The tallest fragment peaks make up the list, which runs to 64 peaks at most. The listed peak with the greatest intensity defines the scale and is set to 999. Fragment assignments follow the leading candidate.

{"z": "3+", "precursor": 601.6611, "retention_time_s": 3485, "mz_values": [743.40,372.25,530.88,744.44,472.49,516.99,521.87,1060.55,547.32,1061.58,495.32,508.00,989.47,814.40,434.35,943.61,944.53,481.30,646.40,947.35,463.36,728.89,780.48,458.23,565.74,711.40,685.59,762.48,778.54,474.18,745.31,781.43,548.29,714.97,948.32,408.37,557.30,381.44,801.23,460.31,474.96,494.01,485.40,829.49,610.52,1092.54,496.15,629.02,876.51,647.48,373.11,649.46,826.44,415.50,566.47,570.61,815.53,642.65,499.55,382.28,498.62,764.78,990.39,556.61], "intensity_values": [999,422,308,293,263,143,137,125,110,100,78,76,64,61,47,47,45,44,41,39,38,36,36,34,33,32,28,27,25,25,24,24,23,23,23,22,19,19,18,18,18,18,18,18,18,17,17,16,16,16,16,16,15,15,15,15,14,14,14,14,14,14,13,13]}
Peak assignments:
434.35: y4
547.32: y5
646.40: y6
743.40: y7
372.25: y7++
814.40: y8
711.40: b6
989.47: b8
495.32: b8++
1060.55: b9
530.88: b9++
685.59: b12++
728.89: b13++
521.87: b9-H2O++
548.29: y5 13C
647.48: y6 13C
744.44: y7 13C
815.53: y8 13C
990.39: b8 13C
1061.58: b9 13C
Proposed sequence: IHFVLTS[+27.9949]YAPVISAEK, medium, 80%

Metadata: Sample species: Trypanosoma cruzi Dm28c. Sample details: strain: Dm28c; treatment: pull-down bait TcSub2. Digestion was done with trypsin. The spectra were recorded on LTQ Orbitrap XL ETD. MS2 resolution: low (0.5 m/z tolerance).